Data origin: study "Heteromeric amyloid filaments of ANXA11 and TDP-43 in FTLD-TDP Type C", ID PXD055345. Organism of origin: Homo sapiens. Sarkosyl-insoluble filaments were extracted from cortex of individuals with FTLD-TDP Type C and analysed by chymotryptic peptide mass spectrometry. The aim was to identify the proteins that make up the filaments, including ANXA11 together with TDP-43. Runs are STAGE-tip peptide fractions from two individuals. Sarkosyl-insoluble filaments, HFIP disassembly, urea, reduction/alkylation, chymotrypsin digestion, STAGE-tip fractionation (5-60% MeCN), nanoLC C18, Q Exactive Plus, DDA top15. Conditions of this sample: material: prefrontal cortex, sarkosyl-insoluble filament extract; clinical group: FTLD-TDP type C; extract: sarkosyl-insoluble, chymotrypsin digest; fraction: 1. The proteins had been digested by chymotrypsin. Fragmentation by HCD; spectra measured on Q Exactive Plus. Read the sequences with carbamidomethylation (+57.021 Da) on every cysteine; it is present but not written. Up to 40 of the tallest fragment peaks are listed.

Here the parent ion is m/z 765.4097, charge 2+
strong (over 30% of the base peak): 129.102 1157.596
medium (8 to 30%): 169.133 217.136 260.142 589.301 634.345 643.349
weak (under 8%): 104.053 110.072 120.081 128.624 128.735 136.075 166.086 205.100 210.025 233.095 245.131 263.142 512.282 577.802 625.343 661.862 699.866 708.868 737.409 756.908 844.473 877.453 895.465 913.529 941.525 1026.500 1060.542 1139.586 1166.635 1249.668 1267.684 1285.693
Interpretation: LMKPSERVPGATML - almost certain
Mods: none
Error: -3.7 ppm
Backbone bonds with an ion: 9 of 13
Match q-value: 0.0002
From protein: Methylmalonate-semialdehyde/malonate-semialdehyde dehydrogenase [acylating], mitochondrial (ALDH6A1, Q02252)
Position in protein: 207-220
Organism: Homo sapiens
Fragment ions: 1157.596 y11, 643.349 y12++, 217.136 a2, 260.142 MK internal, 634.345 b12++, 589.301 y6, 263.142 y2, 104.053 imm M, 1285.693 y12, 941.525 b8, 245.131 b2, 1060.542 y10, 913.529 a8, 1267.684 b12, 1166.635 b11, 699.866 b13++, 233.095 TM internal, 205.100 TM-CO internal, 625.343 b12-H2O++, 1139.586 y11-H2O, 844.473 y8, 1249.668 b12-H2O, 756.908 parent-NH3++, 708.868 y13++